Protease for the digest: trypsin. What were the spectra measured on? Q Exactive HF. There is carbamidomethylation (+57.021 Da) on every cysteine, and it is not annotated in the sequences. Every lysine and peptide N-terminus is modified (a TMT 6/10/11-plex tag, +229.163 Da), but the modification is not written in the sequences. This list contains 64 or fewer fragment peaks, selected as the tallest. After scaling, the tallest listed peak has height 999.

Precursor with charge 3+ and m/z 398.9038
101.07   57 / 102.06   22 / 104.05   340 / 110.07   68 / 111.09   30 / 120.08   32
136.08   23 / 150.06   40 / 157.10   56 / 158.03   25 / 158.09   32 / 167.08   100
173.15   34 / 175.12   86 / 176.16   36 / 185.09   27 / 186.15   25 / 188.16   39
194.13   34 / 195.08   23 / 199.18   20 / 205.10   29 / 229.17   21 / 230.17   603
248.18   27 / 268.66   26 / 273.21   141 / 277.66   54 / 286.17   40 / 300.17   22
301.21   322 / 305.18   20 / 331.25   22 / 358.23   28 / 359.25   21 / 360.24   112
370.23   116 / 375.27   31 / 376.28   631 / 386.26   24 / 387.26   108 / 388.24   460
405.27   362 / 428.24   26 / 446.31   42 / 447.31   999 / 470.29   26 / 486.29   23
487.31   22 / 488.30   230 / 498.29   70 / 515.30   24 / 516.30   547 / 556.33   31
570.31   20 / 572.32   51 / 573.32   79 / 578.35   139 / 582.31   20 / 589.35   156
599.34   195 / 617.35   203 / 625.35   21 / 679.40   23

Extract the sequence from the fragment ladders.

Precursor (3+) at m/z 398.9038: neutral mass 1193.690 Da.

Reading the y ions from the C-terminus, with water plus a proton (19.018) as the start:
y1 376.28: +357.26 = K(+229.16)
y2 447.31: +71.03 = A
y3 578.35: +131.04 = M
y4 679.40: +101.05 = T
Between the last y ion and the whole peptide (MH+): 515.30 = a gap, not read here

The b series goes from the N-terminus, and its starting value is a proton (1.007):
b1 301.21: +300.20 = A with the terminal +229.16
b2 388.24: +87.03 = S
b3 516.30: +128.06 = Q
b4 617.35: +101.05 = T
Subtract the last b ion from the whole peptide (MH+, less water): 559.34 = a gap, not read here

The sequence assigned to this spectrum is ASQTMAK, and its computed mass is 1193.684 Da.

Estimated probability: 0.99
Assignments:
447.31 y2
376.28 y1
230.17 tag ion
516.30 b3
388.24 b2
104.05 imm(M)
301.21 b1
488.30 a3
617.35 b4
599.34 b4-18
589.35 a4
273.21 a1
578.35 y3
370.23 b2-18
360.24 a2
498.29 b3-18
101.07 imm(Q)
679.40 y4
359.25 y1-17